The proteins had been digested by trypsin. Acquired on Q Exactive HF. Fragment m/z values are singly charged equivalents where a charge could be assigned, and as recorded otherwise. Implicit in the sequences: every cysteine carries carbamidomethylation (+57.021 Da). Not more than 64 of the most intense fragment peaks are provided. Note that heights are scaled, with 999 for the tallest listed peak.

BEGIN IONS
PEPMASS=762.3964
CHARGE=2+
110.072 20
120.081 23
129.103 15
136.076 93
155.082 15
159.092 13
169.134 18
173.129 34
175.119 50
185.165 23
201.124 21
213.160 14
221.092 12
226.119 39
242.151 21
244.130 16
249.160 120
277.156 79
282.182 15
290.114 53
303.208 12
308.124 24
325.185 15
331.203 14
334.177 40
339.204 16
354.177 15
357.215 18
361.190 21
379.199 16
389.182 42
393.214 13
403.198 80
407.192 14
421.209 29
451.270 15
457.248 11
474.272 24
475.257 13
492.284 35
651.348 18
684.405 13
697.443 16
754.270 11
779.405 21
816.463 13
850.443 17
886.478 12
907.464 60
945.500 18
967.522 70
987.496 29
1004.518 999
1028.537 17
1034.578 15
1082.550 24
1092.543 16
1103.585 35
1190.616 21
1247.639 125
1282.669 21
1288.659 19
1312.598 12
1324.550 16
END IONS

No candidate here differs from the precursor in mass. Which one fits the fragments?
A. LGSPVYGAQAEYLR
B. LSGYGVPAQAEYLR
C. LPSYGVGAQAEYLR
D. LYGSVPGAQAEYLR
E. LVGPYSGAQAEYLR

LYGSVPGAQAEYLR, listed as D.

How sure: near certain, 99%
Fragment annotation:
175.119	y1 +R
451.270	y3 +YL
651.348	y5 +AE
779.405	y6 +Q
850.443	y7 +A
907.464	y8 +G
1004.518	y9 +P
1103.585	y10 +V
1190.616	y11 +S
1247.639	y12 +G
277.156	b2 +LY
334.177	b3 +G
421.209	b4 +S
987.496	y9-NH3
403.198	b4-H2O
249.160	a2
393.214	a4
155.082	int. PG
221.092	int. YG
226.119	int. PGA
244.130	int. GSV
290.114	int. YGS-H2O
308.124	int. YGS
325.185	int. VPGA
354.177	int. PGAQ
407.192	int. YGSV
136.076	imm Y